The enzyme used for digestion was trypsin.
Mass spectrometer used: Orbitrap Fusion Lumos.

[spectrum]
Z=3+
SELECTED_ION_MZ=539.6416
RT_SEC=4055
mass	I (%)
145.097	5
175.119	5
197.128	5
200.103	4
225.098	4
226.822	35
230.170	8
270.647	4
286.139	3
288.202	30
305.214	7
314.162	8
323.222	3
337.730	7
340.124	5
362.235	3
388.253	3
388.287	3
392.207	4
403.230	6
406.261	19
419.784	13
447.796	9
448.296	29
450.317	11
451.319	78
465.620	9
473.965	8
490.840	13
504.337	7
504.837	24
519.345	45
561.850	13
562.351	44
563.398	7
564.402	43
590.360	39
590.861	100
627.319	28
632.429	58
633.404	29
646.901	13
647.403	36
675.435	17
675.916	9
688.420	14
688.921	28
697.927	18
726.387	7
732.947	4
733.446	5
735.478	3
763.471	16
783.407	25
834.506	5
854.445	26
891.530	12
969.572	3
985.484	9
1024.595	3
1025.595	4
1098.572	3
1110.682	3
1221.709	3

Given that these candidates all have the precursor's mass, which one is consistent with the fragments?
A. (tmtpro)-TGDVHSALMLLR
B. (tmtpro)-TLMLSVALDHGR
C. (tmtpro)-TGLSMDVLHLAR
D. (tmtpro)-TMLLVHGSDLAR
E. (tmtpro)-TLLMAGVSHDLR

The answer is E.

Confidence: 0.99
Marked peaks:
ion	m/z
y1	175.119
y4 2+	270.647
y2	288.202
cleaved tag	305.214
y5 2+	314.162
int. SHD	340.124
y7 2+	392.207
y3	403.230
b1	406.261
b2	519.345
y5	627.319
b3	632.429
y6	726.387
a4	735.478
b4	763.471
y7	783.407
b5	834.506
y8	854.445
b6	891.530
y9	985.484
y10	1098.572